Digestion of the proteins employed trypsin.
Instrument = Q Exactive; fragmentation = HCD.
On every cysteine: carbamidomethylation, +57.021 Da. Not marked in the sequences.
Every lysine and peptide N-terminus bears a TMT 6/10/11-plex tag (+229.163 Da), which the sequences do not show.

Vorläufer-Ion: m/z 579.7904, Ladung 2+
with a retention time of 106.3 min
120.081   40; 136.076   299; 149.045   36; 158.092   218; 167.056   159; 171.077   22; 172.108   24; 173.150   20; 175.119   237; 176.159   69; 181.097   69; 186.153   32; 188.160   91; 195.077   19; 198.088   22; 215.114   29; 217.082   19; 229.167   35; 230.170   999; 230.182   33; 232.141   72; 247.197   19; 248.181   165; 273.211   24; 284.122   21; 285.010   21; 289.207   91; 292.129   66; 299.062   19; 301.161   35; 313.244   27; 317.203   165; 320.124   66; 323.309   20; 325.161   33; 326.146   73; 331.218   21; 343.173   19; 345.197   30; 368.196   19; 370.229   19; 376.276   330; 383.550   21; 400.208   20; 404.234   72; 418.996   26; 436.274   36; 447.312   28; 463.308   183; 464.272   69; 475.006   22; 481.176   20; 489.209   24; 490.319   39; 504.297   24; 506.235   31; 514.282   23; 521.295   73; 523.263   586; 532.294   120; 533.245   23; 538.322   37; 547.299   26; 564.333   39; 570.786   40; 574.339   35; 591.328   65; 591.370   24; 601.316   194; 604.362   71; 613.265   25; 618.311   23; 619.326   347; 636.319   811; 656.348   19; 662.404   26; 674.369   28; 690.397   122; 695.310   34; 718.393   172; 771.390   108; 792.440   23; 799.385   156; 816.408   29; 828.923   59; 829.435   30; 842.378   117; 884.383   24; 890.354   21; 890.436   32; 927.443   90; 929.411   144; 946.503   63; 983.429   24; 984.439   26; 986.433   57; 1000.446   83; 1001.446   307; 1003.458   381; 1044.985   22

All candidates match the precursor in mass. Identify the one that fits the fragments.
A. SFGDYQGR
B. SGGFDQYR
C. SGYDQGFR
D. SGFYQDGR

The answer is A, SFGDYQGR. b and y ions matched: 11 for A, 3 for B, 3 for C and 6 for D.

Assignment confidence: confident
Peaks accounted for: 175.119 -> y1; 232.141 -> y2; 523.263 -> y4; 695.310 -> y6; 842.378 -> y7; 317.203 -> b1; 464.272 -> b2; 521.295 -> b3; 636.319 -> b4; 799.385 -> b5; 927.443 -> b6; 158.092 -> y1-NH3; 215.114 -> y2-NH3; 343.173 -> y3-NH3; 506.235 -> y4-NH3; 618.311 -> b4-H2O; 289.207 -> a1; 436.274 -> a2; 771.390 -> a5; 570.786 -> p-H2O(2+); 320.124 -> internal-FGD; 120.081 -> imm(F); 136.076 -> imm(Y); 230.170 -> cleaved tag